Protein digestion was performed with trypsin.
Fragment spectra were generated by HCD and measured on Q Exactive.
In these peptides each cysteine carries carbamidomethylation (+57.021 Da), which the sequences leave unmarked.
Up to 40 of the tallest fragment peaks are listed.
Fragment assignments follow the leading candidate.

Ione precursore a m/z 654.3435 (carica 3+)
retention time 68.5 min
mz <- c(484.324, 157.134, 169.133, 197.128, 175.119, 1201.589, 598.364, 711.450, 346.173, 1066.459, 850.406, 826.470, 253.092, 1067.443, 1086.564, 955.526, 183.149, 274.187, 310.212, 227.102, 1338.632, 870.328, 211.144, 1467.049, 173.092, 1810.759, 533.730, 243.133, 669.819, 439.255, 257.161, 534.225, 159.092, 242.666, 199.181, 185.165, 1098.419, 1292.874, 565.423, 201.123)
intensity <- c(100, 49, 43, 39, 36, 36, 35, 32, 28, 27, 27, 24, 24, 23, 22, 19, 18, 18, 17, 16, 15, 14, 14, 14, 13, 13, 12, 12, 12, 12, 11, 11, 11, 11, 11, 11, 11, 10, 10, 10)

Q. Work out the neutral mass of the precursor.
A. 1960.009 Da, which is the difference m/z − 1.00728 multiplied by 3.

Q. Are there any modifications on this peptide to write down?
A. The answer is no.

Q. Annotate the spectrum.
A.
m/z 175.119: y1 +R
m/z 274.187: y2 +V
m/z 484.324: y4 +PL
m/z 242.666: y4++
m/z 598.364: y5 +N
m/z 711.450: y6 +L
m/z 826.470: y7 +D
m/z 955.526: y8 +E
m/z 1086.564: y9 +M
m/z 1201.589: y10 +D
m/z 1338.632: y11 +H
m/z 669.819: y11++
m/z 257.161: y2-NH3
m/z 157.134: a2
m/z 169.133: int PV-CO
m/z 183.149: int IP-CO
m/z 197.128: int PV
m/z 211.144: int IP
m/z 243.133: int LE
m/z 253.092: int HD
m/z 310.212: int IPV
m/z 439.255: int PVLE

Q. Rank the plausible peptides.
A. AIPVLEHDMEDLNPLVR
Certainty: confident, 99%
Also possible: none in contention